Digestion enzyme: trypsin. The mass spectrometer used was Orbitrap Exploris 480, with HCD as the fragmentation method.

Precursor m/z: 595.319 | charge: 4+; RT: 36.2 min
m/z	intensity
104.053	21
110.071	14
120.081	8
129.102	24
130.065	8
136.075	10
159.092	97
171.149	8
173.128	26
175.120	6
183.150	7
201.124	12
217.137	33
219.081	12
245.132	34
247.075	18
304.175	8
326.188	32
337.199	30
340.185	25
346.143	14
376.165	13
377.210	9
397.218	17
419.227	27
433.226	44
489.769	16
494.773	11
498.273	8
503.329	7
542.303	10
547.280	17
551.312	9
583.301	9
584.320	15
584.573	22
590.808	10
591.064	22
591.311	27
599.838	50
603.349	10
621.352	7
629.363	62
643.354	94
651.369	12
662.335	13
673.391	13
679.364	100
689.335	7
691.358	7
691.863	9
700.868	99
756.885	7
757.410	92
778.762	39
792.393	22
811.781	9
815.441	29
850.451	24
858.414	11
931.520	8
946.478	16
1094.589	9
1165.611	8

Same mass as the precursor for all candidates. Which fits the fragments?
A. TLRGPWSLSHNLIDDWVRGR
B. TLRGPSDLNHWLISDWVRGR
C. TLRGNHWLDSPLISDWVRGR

C, that is, TLRGNHWLDSPLISDWVRGR. Ion types: b and y; matched: 5 for A, 6 for B and 17 for C.

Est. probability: 0.99
Annotation: 175.120 (y1+), 673.391 (y5+), 337.199 (y5++), 494.773 (y8++), 551.312 (y9++), 599.838 (y10++), 643.354 (y11++), 700.868 (y12++), 757.410 (y13++), 850.451 (y14++), 542.303 (b5+), 679.364 (b6+), 340.185 (b6++), 433.226 (b7++), 489.769 (b8++), 547.280 (b9++), 946.478 (b16++), 858.414 (y7-NH3+), 691.863 (y12-H2O++), 662.335 (b6-NH3+), 651.369 (a6+), 591.064 (precursor-NH3++++), 173.128 (internal-IS-CO), 201.124 (internal-IS), 110.071 (immonium H), 159.092 (immonium W), 591.311 (precursor-NH3++++ 13C)